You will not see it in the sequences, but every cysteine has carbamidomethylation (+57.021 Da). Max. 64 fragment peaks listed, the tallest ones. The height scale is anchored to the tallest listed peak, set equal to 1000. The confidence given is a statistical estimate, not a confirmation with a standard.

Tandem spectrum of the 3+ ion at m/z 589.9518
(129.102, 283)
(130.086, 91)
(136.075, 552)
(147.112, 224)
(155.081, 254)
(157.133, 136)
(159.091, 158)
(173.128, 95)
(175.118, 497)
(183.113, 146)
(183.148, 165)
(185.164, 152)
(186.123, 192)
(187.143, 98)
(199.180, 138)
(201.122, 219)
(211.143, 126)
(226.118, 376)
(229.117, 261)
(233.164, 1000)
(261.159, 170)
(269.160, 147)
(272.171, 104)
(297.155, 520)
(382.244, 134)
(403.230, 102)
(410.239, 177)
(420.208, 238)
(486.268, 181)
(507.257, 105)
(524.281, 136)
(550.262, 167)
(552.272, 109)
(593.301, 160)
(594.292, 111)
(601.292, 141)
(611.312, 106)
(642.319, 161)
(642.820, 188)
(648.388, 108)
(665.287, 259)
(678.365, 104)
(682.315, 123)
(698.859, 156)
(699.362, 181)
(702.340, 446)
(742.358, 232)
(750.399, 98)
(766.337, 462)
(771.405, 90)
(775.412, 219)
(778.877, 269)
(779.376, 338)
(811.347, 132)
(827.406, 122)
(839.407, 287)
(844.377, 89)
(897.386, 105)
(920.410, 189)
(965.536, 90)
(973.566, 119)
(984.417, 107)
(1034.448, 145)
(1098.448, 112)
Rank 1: FIPGAALNSMTDM[+15.9949]LDR
Probability: 99%
Alternatives: none found
PTMs: oxidation on M13
Molecular formula: C75H122N20O25S2
Calculated monoisotopic mass: 1766.8331 Da
Error: +0.2 ppm
Intensity explained: 41%
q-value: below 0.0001
Protein: Isoleucine--tRNA ligase, mitochondrial (Iars2, Q8BIJ6)
Residues: 501-516
Measured neutral mass: 1766.834 Da
Stretches of unproven order: F1-I2, P3-A5, A6-L7, L14-D15
Peak annotations: {"y1": 175.12, "y3": 403.23, "y4": 550.26, "y5": 665.29, "y6": 766.34, "y7": 897.39, "y8": 984.42, "y9": 1098.45, "b2": 261.16, "b5": 486.27, "y5-CH4SO": 601.29, "y6-CH4SO": 702.34, "y8-CH4SO": 920.41, "y9-CH4SO": 1034.45, "a2": 233.16, "internal-PGA": 226.12, "internal-PGAA": 297.16, "internal-PGAAL": 410.24, "internal-PGAALN": 524.28}

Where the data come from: Sample from Mus musculus. Sample details: treatment: proximity labeling with Lamp1 bait. Proteolysis was carried out with trypsin. The fragmentation method was HCD, and the measurements were made on Q Exactive.